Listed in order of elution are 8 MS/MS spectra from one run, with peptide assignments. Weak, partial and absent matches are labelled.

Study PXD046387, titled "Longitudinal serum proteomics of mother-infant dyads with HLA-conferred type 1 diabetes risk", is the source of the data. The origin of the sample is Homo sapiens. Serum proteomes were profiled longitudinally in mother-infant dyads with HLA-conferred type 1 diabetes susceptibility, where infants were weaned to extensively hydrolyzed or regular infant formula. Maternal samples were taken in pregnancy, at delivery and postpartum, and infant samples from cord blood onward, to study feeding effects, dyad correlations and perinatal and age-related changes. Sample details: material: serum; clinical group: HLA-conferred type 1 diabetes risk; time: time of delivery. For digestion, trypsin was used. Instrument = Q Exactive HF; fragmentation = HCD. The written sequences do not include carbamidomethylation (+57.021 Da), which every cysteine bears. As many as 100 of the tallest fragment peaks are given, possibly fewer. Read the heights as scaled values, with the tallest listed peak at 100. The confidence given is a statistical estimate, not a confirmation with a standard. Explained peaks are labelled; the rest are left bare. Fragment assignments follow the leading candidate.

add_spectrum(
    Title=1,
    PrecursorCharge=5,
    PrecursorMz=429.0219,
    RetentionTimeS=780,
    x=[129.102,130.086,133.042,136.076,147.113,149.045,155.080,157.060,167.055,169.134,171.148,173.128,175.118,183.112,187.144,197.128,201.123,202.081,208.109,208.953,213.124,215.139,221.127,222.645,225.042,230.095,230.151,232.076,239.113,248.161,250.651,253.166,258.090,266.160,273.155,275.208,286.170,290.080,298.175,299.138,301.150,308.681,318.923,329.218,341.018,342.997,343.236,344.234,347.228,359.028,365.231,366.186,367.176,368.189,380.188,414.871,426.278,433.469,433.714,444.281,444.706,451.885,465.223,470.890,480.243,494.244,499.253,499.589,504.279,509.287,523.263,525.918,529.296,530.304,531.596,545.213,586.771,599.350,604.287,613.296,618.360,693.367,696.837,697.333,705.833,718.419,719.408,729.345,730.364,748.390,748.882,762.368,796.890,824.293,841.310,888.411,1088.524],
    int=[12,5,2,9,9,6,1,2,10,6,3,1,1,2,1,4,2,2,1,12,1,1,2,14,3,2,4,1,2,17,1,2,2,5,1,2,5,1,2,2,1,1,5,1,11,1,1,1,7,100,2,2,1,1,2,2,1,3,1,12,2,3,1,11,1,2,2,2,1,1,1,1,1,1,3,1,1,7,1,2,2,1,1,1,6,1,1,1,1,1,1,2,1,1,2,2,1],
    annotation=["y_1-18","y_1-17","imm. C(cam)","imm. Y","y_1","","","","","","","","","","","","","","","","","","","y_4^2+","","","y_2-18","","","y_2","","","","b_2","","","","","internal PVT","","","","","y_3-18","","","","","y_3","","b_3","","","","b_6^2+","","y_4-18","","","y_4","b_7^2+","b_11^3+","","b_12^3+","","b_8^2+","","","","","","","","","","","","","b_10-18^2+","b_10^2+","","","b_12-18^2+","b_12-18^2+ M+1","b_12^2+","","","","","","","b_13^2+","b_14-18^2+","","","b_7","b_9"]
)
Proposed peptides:
- HKVYACEVTHQGLSSPVTK [0.99]

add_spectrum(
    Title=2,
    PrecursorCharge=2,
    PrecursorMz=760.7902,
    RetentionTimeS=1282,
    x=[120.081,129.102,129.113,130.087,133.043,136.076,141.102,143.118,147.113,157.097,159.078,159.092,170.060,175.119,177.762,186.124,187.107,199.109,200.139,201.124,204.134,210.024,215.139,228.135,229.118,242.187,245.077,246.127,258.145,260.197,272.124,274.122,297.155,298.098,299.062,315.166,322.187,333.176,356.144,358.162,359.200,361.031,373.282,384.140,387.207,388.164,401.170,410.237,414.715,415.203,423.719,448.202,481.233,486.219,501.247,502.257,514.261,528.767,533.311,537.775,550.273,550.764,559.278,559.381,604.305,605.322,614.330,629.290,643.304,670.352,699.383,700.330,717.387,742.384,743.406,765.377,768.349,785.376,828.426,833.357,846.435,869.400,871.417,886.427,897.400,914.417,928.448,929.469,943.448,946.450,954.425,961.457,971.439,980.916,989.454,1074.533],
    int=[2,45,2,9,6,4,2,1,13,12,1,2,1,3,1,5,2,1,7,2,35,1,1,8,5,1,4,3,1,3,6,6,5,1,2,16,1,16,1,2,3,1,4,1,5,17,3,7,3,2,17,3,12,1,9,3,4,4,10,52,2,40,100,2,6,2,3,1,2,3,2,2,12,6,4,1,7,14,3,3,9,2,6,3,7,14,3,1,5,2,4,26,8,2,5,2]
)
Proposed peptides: not identified

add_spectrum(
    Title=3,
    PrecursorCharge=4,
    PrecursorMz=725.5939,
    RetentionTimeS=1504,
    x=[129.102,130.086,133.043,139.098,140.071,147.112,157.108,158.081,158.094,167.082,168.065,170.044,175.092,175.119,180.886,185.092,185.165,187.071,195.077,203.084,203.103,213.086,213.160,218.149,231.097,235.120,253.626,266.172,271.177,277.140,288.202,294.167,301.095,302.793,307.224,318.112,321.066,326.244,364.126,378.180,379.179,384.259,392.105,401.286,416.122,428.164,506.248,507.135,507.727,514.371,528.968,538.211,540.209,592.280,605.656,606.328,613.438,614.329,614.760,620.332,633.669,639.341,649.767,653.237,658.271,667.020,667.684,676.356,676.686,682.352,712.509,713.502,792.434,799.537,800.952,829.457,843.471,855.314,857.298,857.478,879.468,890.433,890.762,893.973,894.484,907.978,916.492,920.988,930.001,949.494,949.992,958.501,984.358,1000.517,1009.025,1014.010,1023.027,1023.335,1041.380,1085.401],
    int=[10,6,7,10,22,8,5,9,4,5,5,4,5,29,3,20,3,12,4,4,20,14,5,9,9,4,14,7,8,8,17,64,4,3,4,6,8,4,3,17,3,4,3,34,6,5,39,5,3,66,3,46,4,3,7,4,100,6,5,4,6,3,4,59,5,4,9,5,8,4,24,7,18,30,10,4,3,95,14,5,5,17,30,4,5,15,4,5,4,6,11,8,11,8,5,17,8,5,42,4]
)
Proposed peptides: unassigned

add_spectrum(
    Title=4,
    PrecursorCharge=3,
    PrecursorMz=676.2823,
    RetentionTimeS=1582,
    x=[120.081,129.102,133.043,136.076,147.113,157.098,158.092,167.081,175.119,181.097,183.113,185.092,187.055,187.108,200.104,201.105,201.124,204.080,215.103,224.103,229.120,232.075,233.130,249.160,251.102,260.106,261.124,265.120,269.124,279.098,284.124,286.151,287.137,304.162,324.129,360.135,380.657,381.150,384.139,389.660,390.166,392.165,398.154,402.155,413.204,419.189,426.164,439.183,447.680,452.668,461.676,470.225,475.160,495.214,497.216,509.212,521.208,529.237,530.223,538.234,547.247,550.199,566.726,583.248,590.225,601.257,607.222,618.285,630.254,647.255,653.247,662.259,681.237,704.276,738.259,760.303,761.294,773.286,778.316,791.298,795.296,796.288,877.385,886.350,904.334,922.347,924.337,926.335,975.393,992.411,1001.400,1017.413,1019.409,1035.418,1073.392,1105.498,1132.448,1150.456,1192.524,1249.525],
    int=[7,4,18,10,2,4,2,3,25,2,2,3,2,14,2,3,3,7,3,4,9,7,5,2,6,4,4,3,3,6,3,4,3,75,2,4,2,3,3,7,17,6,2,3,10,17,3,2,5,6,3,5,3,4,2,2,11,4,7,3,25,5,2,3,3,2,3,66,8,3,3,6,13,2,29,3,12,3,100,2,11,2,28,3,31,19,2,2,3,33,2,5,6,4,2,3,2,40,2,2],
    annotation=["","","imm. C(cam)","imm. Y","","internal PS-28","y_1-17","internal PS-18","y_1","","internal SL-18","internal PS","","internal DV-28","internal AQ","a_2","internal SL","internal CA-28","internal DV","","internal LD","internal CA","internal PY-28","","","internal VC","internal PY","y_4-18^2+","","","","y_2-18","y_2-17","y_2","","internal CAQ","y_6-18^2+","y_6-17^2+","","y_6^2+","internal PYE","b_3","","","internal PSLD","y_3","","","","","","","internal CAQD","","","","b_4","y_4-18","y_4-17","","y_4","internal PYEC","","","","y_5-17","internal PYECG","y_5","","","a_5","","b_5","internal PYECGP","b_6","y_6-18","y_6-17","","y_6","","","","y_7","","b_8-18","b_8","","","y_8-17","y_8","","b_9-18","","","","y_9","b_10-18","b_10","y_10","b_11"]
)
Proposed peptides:
- MPYECGPSLDVCAQDER [0.98]

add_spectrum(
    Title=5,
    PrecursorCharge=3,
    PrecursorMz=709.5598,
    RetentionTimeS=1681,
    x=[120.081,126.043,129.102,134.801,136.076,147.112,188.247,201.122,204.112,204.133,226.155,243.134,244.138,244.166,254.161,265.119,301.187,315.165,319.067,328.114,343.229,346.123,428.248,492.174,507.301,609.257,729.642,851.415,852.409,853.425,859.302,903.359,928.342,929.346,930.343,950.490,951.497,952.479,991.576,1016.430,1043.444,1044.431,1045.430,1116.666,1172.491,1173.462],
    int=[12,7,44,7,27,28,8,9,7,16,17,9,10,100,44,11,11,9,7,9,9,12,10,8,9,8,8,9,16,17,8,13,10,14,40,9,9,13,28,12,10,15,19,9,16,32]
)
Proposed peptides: unassigned

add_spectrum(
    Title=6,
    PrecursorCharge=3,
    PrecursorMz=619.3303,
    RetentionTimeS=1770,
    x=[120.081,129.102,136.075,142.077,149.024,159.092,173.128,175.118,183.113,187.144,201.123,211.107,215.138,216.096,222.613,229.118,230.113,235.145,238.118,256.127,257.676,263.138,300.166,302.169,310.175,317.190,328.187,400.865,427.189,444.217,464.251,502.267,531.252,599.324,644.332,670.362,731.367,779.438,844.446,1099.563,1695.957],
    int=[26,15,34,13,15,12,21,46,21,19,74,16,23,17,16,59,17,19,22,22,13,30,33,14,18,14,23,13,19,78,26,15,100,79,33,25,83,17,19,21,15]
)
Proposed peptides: none found

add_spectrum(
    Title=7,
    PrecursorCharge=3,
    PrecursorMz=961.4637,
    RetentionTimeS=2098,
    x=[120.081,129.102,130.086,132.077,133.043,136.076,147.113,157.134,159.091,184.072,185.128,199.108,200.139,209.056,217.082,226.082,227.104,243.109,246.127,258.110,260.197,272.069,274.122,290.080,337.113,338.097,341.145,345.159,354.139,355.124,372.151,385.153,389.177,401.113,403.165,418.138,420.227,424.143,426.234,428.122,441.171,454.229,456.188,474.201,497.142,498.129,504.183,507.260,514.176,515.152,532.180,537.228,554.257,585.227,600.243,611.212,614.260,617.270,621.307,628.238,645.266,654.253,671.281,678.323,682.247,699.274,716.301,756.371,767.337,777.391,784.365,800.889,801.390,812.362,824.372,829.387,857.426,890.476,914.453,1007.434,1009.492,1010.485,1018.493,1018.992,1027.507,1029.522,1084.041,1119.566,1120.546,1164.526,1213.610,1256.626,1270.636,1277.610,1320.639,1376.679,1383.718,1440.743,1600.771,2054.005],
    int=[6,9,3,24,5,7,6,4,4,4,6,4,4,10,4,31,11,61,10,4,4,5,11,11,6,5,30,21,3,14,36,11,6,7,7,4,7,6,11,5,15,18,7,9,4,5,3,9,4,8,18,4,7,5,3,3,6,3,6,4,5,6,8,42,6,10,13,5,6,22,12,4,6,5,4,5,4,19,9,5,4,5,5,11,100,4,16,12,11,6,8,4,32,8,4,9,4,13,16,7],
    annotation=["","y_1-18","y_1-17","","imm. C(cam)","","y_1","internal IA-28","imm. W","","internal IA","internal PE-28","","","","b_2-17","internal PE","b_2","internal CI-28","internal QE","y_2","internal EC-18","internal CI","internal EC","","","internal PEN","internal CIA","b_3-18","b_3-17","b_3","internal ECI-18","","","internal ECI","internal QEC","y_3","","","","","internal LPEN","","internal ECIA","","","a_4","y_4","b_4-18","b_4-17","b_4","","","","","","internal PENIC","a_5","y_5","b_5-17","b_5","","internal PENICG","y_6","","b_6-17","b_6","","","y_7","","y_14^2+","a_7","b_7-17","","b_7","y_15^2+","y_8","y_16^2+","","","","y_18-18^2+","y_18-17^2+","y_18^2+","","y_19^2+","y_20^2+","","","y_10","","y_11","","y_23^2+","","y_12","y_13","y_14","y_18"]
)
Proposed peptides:
- NQECIALPENICGIGWHLVGNSCLK [0.99]

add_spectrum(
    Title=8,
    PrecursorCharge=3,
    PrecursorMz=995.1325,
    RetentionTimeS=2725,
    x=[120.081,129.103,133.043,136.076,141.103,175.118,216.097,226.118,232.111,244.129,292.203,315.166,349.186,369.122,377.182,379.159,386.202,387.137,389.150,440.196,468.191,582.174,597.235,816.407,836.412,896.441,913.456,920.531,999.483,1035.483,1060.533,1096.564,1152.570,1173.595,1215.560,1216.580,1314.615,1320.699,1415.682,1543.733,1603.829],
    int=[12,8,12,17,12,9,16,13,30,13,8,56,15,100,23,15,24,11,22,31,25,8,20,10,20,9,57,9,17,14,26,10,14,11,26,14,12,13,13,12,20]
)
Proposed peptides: no reliable match